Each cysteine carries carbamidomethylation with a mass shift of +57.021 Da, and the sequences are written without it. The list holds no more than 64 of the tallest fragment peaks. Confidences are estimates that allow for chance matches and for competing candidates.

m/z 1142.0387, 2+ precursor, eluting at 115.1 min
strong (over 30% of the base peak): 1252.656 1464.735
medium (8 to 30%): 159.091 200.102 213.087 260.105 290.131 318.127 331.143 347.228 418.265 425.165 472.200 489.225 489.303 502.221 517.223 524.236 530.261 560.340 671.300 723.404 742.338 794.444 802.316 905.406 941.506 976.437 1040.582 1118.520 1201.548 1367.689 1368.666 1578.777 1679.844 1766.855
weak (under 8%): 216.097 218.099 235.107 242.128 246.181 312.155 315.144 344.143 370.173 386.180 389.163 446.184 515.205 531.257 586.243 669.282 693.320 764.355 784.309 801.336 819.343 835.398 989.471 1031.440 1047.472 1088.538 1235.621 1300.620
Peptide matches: {"WMAGASTNPDPDVFAYAAATVK": "high"}
Modified residues: none
Error: -2.2 ppm
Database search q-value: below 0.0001
Observed mass: 2282.063 Da
Order taken from the database: W1-M2, S6-T7, P11-D12, V21-K22
Interpreted peaks:
y14: 1464.74
y12: 1252.66
Imm-W: 159.09
b2: 318.13
a2: 290.13
y9: 941.51
y15: 1578.78
y6: 560.34
y7: 723.40
y3: 347.23
y5: 489.30
y17: 1766.86
int(PD): 213.09
b5: 517.22
y8: 794.44
int(MAGA): 331.14
y4: 418.27
int(PDPDV): 524.24
y13: 1367.69
b8-NH3: 802.32
y10: 1040.58
int(PDPDVF): 671.30
a5: 489.23
int(PDVFA): 530.26
int(PDPD): 425.17
int(MAG): 260.11
int(AGA): 200.10
b3: 389.16
int(PDV): 312.16
b8: 819.34
int(TN): 216.10
int(PDVFAY): 693.32
y2: 246.18
b6-H2O: 586.24
b4: 446.18
int(AY): 235.11
b8-H2O: 801.34
y12-NH3: 1235.62

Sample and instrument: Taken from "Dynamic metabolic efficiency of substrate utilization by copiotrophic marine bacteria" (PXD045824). The study covers Alteromonas macleodii and Ruegeria pomeroyi DSS-3. Conditions of this sample: strain: DSS-3; material: cells; medium: glucose + acetate. Proteins were proteolysed with trypsin. Data were collected on Orbitrap Fusion.